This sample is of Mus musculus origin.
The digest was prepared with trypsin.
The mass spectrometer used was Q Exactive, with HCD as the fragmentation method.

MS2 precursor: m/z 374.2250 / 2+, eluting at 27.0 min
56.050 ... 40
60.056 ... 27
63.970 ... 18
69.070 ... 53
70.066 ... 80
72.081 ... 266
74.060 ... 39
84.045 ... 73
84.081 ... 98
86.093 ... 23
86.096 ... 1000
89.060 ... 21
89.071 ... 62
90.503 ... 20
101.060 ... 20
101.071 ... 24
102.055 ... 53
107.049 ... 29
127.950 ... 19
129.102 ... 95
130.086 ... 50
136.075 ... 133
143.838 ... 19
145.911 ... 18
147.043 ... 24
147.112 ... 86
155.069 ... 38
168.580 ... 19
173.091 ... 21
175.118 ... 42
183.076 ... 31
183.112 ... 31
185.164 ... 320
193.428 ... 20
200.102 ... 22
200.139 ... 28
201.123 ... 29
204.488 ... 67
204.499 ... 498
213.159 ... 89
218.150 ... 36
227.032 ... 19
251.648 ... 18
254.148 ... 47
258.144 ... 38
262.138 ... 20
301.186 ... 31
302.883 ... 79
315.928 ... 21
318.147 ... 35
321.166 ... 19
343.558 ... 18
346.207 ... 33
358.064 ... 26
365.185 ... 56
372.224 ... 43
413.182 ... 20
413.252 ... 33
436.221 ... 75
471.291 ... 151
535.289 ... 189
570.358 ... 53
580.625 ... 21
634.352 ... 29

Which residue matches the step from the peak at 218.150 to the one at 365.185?
Difference 147.035, in line with methionine (M) with oxidation (residue mass 147.035).

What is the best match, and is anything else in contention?
1. IVVAM(+15.99)AK (99%)

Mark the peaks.
L/I immonium 86.096
a2 185.164
V immonium 72.081
y5 535.289
y5-64 471.291
K-17 immonium 84.081
y1-18 129.102
b2 213.159
y1 147.112
y4 436.221
y3 365.185
y6-64 570.358
y1-17 130.086
y4-64 372.224
y2 218.150
VAM(+15.99) internal 318.147
y3-64 301.186
y2-17 201.123
y6 634.352
y2-18 200.139

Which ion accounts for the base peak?
The peak at m/z 86.096 is assigned to L/I immonium, which represents the immonium ion of leucine or isoleucine.

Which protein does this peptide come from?
Enoyl-CoA hydratase, mitochondrial (Echs1, Q8BH95), residues 235 to 241.